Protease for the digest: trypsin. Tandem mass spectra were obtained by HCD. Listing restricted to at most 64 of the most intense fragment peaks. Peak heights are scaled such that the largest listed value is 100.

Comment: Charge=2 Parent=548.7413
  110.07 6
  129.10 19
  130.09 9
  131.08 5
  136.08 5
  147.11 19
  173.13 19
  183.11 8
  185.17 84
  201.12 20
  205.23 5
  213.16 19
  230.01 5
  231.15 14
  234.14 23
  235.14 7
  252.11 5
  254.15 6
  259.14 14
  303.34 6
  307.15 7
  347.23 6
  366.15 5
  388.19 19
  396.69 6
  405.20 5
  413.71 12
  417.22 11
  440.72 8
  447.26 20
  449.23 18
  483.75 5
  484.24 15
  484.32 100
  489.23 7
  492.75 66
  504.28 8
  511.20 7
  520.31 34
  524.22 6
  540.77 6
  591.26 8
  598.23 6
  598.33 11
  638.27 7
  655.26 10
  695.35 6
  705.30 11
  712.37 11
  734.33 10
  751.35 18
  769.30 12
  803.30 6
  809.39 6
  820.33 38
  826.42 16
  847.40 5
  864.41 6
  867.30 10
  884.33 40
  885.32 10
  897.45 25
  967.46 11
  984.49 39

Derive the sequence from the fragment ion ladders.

The precursor at m/z 548.7413, charge 2+, has a neutral mass of 1095.468 Da.

In the y series, reading runs from the C-terminus and begins at water plus a proton (19.018):
y1 147.11: +128.09 = K
y2 307.15: +160.04 = C(+57.02)
y4 511.20: +204.05 = tentatively G + M(+15.99), order unknown
y5 598.23: +87.03 = S
y6 655.26: +57.03 = G
y7 769.30: +114.04 = N
y8 884.33: +115.03 = D
Whole peptide (MH+) minus the last y ion: 212.15 = tentatively L/I + V, order unknown

Together the steps give (212.15 Da)DNGS(204.05 Da)C(cam)K, with each open stretch written as its mass.

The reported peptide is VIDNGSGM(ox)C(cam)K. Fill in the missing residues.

212.15: VI, 212.152 by calculation
204.05: GM(ox), 204.057 by calculation
Whole peptide: calculated 1095.469 Da, measured 1095.468.

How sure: 0.99
Matched peaks: {"129.10": "y1-H2O", "130.09": "y1-NH3", "147.11": "y1", "185.17": "a2", "213.16": "b2", "307.15": "y2", "511.20": "y4", "591.26": "y6-CH4SO", "598.23": "y5", "655.26": "y6", "705.30": "y7-CH4SO", "769.30": "y7", "820.33": "y8-CH4SO", "867.30": "y8-NH3", "884.33": "y8"}